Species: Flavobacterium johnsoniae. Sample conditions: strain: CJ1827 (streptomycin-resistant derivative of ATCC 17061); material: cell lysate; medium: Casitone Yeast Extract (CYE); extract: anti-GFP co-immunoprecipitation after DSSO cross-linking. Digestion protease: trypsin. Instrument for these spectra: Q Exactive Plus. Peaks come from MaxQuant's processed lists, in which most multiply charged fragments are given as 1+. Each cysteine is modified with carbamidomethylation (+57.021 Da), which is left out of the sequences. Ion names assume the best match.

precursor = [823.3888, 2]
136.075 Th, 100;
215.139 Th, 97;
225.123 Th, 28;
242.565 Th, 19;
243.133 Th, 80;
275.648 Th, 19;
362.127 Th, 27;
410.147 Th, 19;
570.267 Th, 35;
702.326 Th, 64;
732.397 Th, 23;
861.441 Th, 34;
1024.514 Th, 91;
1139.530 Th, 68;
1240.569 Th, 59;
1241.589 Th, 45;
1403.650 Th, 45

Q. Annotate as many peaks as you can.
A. 732.397 [y6], 861.441 [y7], 1024.514 [y8], 1139.530 [y9], 570.267 [y9++], 1240.569 [y10], 1403.650 [y11], 702.326 [y11++], 243.133 [b2], 225.123 [b2-H2O], 215.139 [a2], 136.075 [imm Y]

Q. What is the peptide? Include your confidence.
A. ELYTDYESDNLRK
Estimated confidence: 99%

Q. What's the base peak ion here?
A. m/z 136.075 corresponds to imm Y, i.e. the immonium ion of tyrosine.